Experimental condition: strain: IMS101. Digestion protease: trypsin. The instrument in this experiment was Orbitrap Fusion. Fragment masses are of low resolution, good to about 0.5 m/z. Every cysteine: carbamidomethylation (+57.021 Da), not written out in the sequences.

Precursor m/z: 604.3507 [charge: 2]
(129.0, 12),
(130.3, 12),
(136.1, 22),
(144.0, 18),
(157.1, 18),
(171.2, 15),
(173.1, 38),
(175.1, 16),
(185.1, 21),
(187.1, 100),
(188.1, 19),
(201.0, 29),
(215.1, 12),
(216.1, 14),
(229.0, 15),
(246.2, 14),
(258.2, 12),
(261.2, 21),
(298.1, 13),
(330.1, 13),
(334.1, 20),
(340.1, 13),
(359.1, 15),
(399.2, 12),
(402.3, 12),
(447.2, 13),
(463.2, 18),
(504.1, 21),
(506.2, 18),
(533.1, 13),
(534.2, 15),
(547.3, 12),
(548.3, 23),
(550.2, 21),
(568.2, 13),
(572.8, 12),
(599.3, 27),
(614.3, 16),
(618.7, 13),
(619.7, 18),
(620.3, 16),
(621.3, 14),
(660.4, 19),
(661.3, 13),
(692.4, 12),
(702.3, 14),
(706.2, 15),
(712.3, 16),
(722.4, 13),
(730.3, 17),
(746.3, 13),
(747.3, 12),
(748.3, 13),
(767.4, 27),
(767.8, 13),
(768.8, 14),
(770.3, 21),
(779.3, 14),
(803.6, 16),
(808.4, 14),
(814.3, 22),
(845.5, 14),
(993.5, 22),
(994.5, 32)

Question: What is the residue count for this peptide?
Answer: It contains 11 residues.

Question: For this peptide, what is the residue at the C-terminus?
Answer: Residue: lysine (K).

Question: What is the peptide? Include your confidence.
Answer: TLDAFISTLVK, probability 0.99

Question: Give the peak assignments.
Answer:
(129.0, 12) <y1-H2O>,
(130.3, 12) <n/a>,
(136.1, 22) <n/a>,
(144.0, 18) <n/a>,
(157.1, 18) <n/a>,
(171.2, 15) <n/a>,
(173.1, 38) <n/a>,
(175.1, 16) <n/a>,
(185.1, 21) <n/a>,
(187.1, 100) <a2>,
(188.1, 19) <n/a>,
(201.0, 29) <n/a>,
(215.1, 12) <b2>,
(216.1, 14) <n/a>,
(229.0, 15) <n/a>,
(246.2, 14) <y2>,
(258.2, 12) <n/a>,
(261.2, 21) <n/a>,
(298.1, 13) <n/a>,
(330.1, 13) <b3>,
(334.1, 20) <n/a>,
(340.1, 13) <n/a>,
(359.1, 15) <y3>,
(399.2, 12) <n/a>,
(402.3, 12) <n/a>,
(447.2, 13) <n/a>,
(463.2, 18) <n/a>,
(504.1, 21) <n/a>,
(506.2, 18) <n/a>,
(533.1, 13) <n/a>,
(534.2, 15) <n/a>,
(547.3, 12) <y5>,
(548.3, 23) <b5>,
(550.2, 21) <n/a>,
(568.2, 13) <n/a>,
(572.8, 12) <n/a>,
(599.3, 27) <n/a>,
(614.3, 16) <n/a>,
(618.7, 13) <n/a>,
(619.7, 18) <n/a>,
(620.3, 16) <n/a>,
(621.3, 14) <n/a>,
(660.4, 19) <y6>,
(661.3, 13) <n/a>,
(692.4, 12) <n/a>,
(702.3, 14) <n/a>,
(706.2, 15) <n/a>,
(712.3, 16) <n/a>,
(722.4, 13) <n/a>,
(730.3, 17) <b7-H2O>,
(746.3, 13) <n/a>,
(747.3, 12) <n/a>,
(748.3, 13) <b7>,
(767.4, 27) <n/a>,
(767.8, 13) <n/a>,
(768.8, 14) <n/a>,
(770.3, 21) <n/a>,
(779.3, 14) <n/a>,
(803.6, 16) <n/a>,
(808.4, 14) <n/a>,
(814.3, 22) <n/a>,
(845.5, 14) <n/a>,
(993.5, 22) <y9>,
(994.5, 32) <n/a>

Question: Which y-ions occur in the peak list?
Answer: y2, y3, y5, y6 and y9.

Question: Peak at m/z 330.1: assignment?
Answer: m/z 330.1 is identified as b3, representing the first 3 residues (TLD), charge 1+.

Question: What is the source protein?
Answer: Thioredoxin domain (Tery_2011, Q113R5), residues 101 to 111.